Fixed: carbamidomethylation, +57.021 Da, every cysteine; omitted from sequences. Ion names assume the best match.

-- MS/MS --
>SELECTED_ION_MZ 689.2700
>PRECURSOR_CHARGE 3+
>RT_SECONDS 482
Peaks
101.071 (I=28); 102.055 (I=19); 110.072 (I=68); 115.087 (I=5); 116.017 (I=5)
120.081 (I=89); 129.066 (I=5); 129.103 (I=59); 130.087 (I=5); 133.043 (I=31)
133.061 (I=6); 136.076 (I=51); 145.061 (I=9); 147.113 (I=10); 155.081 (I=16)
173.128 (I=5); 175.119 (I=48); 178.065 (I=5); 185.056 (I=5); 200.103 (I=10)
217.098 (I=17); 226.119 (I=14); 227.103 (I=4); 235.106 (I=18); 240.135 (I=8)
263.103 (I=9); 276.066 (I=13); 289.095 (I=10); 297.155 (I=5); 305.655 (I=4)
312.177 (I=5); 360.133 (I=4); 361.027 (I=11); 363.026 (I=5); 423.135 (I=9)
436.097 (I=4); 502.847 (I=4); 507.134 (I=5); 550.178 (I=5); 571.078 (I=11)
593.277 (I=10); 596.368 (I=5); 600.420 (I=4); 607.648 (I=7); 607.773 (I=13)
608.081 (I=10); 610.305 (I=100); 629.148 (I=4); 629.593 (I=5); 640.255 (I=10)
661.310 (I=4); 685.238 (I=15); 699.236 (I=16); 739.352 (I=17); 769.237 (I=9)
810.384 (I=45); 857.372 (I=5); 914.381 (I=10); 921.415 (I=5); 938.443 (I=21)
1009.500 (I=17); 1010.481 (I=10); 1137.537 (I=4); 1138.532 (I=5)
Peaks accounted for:
610.305: y5
120.081: immonium F
110.072: immonium H
175.119: y1
810.384: y7
133.043: immonium C(cam)
101.071: immonium Q
938.443: y8
102.055: immonium E
235.106: a2
739.352: y6
276.066: DC internal
289.095: CQ internal
200.103: QA internal
593.277: y5-17
263.103: b2
423.135: b3
769.237: b6
921.415: y8-17
312.177: y2
1138.532: y10 M+1
507.134: CDCA internal
436.097: CDC internal
227.103: EP internal
305.655: y5^2
1137.537: y10
360.133: ACQ internal
Leading candidate: FDCDCACQAQAEPNSHR
Confidence: almost certain
Also possible: none found
PTMs: only the fixed ones
Error: +2.2 ppm
Explained intensity: 60%
Cleavages seen: 10 of 16
From protein: Integrin beta-3 (ITGB3, P05106)
Residues: 457-473
Order taken from the database: F1-D2, D4-A6, Q8-A9, P13-S15

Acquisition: The origin of the sample is Homo sapiens. Experimental condition: material: peripheral blood mononuclear cells; treatment: inflammatory stimulation plus dexamethasone; extract: cytoplasmic proteins. Method used for fragmentation: HCD.